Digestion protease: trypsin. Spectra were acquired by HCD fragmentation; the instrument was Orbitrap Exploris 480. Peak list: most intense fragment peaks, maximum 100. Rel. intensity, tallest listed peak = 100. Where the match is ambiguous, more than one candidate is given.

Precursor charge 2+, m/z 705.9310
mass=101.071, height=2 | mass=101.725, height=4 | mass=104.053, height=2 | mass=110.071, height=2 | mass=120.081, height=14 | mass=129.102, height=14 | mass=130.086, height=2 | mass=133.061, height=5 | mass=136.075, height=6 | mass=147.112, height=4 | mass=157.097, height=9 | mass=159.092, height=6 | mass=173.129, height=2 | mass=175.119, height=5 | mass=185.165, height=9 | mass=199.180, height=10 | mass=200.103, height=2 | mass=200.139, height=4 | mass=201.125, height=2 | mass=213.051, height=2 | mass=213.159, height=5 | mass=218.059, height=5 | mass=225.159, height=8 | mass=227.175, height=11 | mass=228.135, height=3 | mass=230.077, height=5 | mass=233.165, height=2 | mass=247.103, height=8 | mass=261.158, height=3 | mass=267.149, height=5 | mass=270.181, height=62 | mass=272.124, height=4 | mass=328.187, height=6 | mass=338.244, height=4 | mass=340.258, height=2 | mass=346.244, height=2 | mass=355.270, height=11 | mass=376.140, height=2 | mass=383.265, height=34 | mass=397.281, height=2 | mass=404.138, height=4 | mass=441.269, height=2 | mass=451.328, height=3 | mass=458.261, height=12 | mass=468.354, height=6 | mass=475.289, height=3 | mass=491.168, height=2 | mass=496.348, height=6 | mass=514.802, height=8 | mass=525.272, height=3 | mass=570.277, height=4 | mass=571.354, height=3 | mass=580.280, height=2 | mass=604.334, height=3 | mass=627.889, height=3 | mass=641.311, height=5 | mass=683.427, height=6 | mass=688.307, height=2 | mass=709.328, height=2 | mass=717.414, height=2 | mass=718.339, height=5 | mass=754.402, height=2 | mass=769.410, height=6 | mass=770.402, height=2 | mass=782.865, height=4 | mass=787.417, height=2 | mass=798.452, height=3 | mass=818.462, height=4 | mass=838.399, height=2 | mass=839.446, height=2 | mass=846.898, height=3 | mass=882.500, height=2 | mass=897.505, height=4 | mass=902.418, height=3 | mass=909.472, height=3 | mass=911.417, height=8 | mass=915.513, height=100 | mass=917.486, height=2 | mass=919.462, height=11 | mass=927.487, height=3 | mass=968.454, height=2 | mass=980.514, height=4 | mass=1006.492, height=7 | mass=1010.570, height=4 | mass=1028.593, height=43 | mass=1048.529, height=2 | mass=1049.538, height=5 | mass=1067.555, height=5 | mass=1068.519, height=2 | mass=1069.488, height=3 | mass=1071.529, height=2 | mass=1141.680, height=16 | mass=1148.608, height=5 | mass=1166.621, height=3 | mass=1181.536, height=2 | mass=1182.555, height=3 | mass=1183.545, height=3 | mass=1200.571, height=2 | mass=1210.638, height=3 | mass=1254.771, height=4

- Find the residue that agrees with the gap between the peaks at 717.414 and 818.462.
  A difference of 101.048 is observed; it matches threonine (T), residue mass 101.048.

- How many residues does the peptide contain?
  13 residues.

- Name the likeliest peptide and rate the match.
  GVLILPTLEEAKK
Confidence: 99%
Runners-up: none close

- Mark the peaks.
  129.102: a2 | 130.086: y1-NH3 | 147.112: y1 | 157.097: b2 | 199.180: int. LI-CO | 200.139: int. AK | 227.175: int. LI | 270.181: b3 | 340.258: int. LIL | 346.244: y3 | 355.270: a4 | 383.265: b4 | 458.261: y8^2+ | 468.354: a5 | 475.289: y4 | 496.348: b5 | 514.802: y9^2+ | 570.277: int. PTLEE | 604.334: y5 | 627.889: y11^2+ | 641.311: int. PTLEEA | 717.414: y6 | 818.462: y7 | 897.505: y8-H2O | 915.513: y8 | 1028.593: y9 | 1141.680: y10 | 1254.771: y11
Probably mixed in: VLDLIAHM(ox)ASVNN, charge 2, m/z 706.86; its peaks: 133.061: y1 | 213.159: b2 | 247.103: y2 | 328.187: b3 | 441.269: b4 | 1067.555: b10 | 1166.621: b11 | 1200.571: y11